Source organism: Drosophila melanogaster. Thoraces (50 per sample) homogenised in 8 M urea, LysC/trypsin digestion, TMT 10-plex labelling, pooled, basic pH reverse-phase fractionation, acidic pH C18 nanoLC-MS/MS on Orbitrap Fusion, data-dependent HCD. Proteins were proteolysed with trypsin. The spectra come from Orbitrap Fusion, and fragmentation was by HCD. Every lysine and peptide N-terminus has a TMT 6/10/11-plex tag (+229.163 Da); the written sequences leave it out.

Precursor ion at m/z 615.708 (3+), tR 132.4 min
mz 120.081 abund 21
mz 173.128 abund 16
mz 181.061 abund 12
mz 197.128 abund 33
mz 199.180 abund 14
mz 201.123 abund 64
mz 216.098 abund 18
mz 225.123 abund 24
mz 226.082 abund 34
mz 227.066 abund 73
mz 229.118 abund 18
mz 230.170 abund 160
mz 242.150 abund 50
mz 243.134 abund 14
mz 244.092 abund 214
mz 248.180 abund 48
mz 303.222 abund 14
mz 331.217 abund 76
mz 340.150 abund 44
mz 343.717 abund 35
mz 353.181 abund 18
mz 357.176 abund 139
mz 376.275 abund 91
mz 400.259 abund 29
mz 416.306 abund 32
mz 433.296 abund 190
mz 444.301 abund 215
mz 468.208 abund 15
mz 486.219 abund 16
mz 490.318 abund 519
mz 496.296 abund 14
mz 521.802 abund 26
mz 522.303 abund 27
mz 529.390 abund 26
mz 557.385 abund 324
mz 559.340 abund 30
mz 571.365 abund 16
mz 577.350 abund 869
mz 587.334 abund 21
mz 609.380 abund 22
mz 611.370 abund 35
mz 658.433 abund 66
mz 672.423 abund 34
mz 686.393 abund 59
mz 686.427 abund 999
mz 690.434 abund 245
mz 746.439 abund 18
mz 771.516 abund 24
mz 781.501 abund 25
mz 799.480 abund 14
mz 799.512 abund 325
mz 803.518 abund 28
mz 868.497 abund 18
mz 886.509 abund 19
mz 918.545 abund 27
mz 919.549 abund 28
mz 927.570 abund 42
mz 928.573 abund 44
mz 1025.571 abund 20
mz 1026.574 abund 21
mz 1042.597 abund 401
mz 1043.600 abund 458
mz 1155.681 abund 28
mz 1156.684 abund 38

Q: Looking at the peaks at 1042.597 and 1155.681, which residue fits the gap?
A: That is a gap of 113.084, so it matches leucine or isoleucine (L/I) (residue mass 113.084).

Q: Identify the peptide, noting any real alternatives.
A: TIIEIQDLLSGGK - very high

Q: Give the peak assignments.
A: 173.128 = int(LS-28); 201.123 = int(LS); 216.098 = int(QD-28); 225.123 = int(IE-18); 229.118 = int(DL); 230.170 = tag ion; 242.150 = int(IQ); 243.134 = int(IE); 244.092 = int(QD); 303.222 = a1; 331.217 = b1; 357.176 = int(IQD); 376.275 = y1; 416.306 = a2; 433.296 = y2; 444.301 = b2; 486.219 = int(EIQD); 490.318 = y3; 529.390 = a3; 557.385 = b3; 559.340 = y4-18; 577.350 = y4; 658.433 = a4; 672.423 = y5-18; 686.427 = b4; 690.434 = y5; 771.516 = a5; 781.501 = b5-18; 799.512 = b5; 803.518 = y6; 918.545 = y7; 919.549 = y7 iso1; 927.570 = b6; 928.573 = b6 iso1; 1025.571 = b7-17; 1026.574 = b7-17 iso1; 1042.597 = b7; 1043.600 = b7 iso1; 1155.681 = b8; 1156.684 = b8 iso1

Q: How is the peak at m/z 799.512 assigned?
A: Peak at m/z 799.512, assigned b5: the first 5 residues (TIIEI), charge 1+.

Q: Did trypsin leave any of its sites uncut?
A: None were missed.